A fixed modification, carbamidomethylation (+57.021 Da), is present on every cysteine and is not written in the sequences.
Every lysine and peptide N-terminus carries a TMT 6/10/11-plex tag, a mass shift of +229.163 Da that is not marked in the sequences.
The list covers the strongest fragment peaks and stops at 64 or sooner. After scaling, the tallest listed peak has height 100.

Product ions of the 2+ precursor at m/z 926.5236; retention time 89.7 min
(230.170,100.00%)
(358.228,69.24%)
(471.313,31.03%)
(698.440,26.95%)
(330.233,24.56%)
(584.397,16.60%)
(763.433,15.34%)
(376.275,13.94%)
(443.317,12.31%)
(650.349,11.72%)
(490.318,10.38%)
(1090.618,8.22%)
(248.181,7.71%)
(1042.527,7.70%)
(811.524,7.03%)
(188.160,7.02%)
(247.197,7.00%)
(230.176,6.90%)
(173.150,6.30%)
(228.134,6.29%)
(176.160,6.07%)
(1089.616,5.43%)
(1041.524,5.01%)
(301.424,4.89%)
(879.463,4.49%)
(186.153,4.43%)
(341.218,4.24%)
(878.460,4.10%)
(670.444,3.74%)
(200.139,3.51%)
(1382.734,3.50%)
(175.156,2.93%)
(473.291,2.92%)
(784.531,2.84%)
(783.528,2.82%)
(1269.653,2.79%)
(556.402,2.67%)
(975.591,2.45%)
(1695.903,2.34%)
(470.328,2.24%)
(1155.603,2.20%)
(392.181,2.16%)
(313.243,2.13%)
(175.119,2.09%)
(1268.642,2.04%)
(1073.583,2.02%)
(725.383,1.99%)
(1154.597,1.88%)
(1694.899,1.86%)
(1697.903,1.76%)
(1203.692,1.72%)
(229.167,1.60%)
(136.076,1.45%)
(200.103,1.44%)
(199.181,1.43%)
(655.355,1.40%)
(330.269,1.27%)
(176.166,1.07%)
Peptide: QILNIYDLCNK, 0.99
Elemental formula: C77[13C]8H140N18[15N]2O23S
Theoretical neutral mass: 1851.0330 Da
Precursor mass error: -0.2 ppm
Source protein: Vacuolar protein sorting-associated protein 11 homolog (Vps11, Q91W86)
Position in protein: 309-319
Organism: Mus musculus
Residues the ladder does not order: none
Peak annotations:
imm Y	136.08
int LN-CO	200.14
int LN	228.13
whole tag	230.17
a1	330.23
int ILN	341.22
b1	358.23
y1	376.28
int IYD	392.18
a2	443.32
b2	471.31
y2-NH3	473.29
y2	490.32
a3	556.40
b3	584.40
y3	650.35
a4	670.44
b4	698.44
y4	763.43
a5	783.53
a5 iso1	784.53
b5	811.52
y5	878.46
y5 iso1	879.46
y6	1041.52
b7	1089.62
y7	1154.60
y7 iso1	1155.60
y8	1268.64
y8 iso1	1269.65

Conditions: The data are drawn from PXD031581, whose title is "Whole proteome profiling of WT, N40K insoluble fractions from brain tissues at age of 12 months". Sample: Mus musculus. Sample conditions: run type: fraction series; material: hippocampus; time: 12 months of age; extract: RIPA-insoluble fraction (8 M urea, 2% SDS); tmt mix: wild type and N40K transgenic; fraction: 28. Protease used: trypsin. Peptides were fragmented with HCD and the spectra were recorded on Q Exactive HF.